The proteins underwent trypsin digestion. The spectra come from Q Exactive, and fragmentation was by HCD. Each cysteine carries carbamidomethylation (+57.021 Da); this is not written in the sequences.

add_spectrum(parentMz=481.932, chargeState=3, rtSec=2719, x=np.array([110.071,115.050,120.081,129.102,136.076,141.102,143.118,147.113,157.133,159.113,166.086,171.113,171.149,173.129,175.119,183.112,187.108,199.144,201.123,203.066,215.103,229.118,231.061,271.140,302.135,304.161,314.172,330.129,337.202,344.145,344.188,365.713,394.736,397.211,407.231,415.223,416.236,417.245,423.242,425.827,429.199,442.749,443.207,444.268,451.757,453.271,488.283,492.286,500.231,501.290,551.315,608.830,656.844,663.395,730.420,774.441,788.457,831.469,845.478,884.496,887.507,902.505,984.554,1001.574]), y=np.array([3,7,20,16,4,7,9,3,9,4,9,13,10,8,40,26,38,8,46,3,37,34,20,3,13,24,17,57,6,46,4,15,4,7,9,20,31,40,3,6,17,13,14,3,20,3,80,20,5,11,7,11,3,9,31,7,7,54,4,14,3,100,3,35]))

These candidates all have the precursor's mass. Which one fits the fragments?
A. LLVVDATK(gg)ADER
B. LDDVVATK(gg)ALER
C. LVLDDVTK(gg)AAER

B: LDDVVATK(gg)ALER.

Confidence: confident
Marked peaks: 143.12 (internal VA-CO), 171.11 (internal VA), 171.15 (internal VV-CO), 175.12 (y1), 187.11 (internal DV-CO), 199.14 (internal VV), 201.12 (a2), 203.07 (internal DD-CO), 215.10 (internal DV), 229.12 (b2), 231.06 (internal DD), 304.16 (y2), 314.17 (internal DVV), 330.13 (internal DDV), 344.15 (b3), 365.71 (y5++), 407.23 (y6-H2O++), 416.24 (y6++), 417.25 (y3), 429.20 (internal DDVV), 442.75 (y7-H2O++), 451.76 (y7++), 488.28 (y4), 492.29 (y8-H2O++), 501.29 (y8++), 656.84 (y11-H2O++), 730.42 (y5), 831.47 (y6), 884.50 (y7-H2O), 902.51 (y7), 984.55 (y8-NH3), 1001.57 (y8)